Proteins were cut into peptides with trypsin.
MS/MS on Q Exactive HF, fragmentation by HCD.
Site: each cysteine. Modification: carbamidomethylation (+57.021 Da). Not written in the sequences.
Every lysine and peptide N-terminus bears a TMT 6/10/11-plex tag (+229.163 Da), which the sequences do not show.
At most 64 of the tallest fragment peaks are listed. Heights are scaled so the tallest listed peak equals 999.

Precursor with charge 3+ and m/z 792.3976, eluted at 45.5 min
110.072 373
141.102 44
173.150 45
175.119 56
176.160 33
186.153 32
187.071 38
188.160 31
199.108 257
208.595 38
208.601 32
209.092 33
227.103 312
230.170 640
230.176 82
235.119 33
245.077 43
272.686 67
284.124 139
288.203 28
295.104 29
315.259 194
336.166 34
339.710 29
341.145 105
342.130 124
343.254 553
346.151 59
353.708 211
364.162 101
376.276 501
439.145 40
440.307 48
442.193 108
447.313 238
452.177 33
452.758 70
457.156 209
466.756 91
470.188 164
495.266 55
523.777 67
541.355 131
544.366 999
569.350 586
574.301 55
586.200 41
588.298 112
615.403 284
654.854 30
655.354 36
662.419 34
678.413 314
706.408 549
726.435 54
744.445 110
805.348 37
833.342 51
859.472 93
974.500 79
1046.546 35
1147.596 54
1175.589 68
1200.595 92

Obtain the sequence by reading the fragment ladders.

A precursor at m/z 792.3976 with charge 3+ means a neutral mass of 2374.171 Da.

In the y series, reading runs from the C-terminus and begins at water plus a proton (19.018):
y1 376.276: +357.258 = K(+229.16)
y2 447.313: +71.037 = A
y3 544.366: +97.053 = P
y4 615.403: +71.037 = A
y5 744.445: +129.042 = E
y6 859.472: +115.027 = D
y7 974.500: +115.028 = D
y9 1200.595: +226.095 = a gap that could be E + P
Mass difference, last y ion to MH+: 1174.58 = unidentified residues

b ions: N-terminus first, starting mass one proton (1.007):
b1 343.254: +342.247 = L/I with the terminal +229.16
b2 440.307: +97.053 = P
b3 569.350: +129.043 = E
b4 706.408: +137.058 = H
b? 1046.546: +340.138 = unidentified residues
b? 1175.589: +129.043 = E

These singly charged ions give only part of the sequence: LPEH[340.138 Da]E[226.095 Da]DDEAPAK. L is written for L/I.

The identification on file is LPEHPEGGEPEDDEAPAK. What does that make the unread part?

340.138 Da is PEGG, whose residues add up to 340.138.
226.095 Da is PE, whose residues add up to 226.095.
The whole peptide comes to 2374.169 Da, against 2374.171 measured.

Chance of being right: 99%
Fragment matches:
* 544.366 = y3
* 230.170 = cleaved tag
* 569.350 = b3
* 343.254 = b1
* 706.408 = b4
* 376.276 = y1
* 110.072 = immonium H
* 678.413 = a4
* 227.103 = internal PE
* 615.403 = y4
* 199.108 = internal PE-CO
* 447.313 = y2
* 353.708 = b4(2+)
* 457.156 = internal PEDD
* 315.259 = a1
* 470.188 = internal PEGGE
* 284.124 = internal PEG
* 541.355 = a3
* 342.130 = internal PED
* 588.298 = b9(2+)
* 744.445 = y5
* 341.145 = internal PEGG
* 364.162 = internal PEH
* 859.472 = y6
* 1200.595 = y9
* 466.756 = b6(2+)
* 974.500 = y7
* 1175.589 = b9
* 523.777 = b8(2+)
* 272.686 = y3(2+)
* 346.151 = internal PEH-H2O
* 495.266 = b7(2+)
* 726.435 = y5-H2O
* 1147.596 = a9
* 440.307 = b2
* 245.077 = internal ED
* 586.200 = internal PEDDE
* 187.071 = internal EG
* 1046.546 = b8
* 235.119 = internal HP
* 209.092 = internal PE-H2O